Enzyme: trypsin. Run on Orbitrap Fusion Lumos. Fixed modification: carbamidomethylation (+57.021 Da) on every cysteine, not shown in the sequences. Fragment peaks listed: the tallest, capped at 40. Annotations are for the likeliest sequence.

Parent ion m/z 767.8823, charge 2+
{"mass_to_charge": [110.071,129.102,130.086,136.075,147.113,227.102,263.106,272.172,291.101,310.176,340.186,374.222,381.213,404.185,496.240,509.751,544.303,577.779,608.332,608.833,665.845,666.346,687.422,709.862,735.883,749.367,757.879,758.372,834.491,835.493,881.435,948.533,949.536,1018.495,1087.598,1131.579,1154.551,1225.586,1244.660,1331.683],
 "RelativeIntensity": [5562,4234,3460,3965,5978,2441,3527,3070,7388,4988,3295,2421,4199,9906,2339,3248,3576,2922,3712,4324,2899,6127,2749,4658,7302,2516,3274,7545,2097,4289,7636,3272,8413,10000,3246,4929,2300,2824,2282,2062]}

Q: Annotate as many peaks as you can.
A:
* 147.113 = y1+
* 310.176 = y2+
* 381.213 = y3+
* 496.240 = y4+
* 881.435 = y8+
* 1018.495 = y9+
* 509.751 = y9++
* 1131.579 = y10+
* 1244.660 = y11+
* 291.101 = b2+
* 404.185 = b3+
* 1154.551 = b10+
* 577.779 = b10++
* 1225.586 = b11+
* 129.102 = y1-H2O+
* 130.086 = y1-NH3+
* 227.102 = b2-CH4SO+
* 340.186 = b3-CH4SO+
* 263.106 = a2+
* 735.883 = precursor-CH4SO++
* 110.071 = imm H
* 136.075 = imm Y

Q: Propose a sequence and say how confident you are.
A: M[Oxidation]E[Methyl]LLHNASIDAYK
Conf.: 0.90
Lower-ranked matches: none close

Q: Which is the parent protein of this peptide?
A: SIMPL domain-containing protein (CTM46_00955, A0A246EWB2), residues 177 to 189; it is shared, with other genes numbering 12.

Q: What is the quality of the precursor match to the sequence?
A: A theoretical m/z of 767.8821 puts the error at +0.2 ppm.

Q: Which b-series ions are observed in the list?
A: b2, b3, b10 and b11.

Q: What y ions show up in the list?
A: y1, y2, y3, y4, y8, y9, y10 and y11.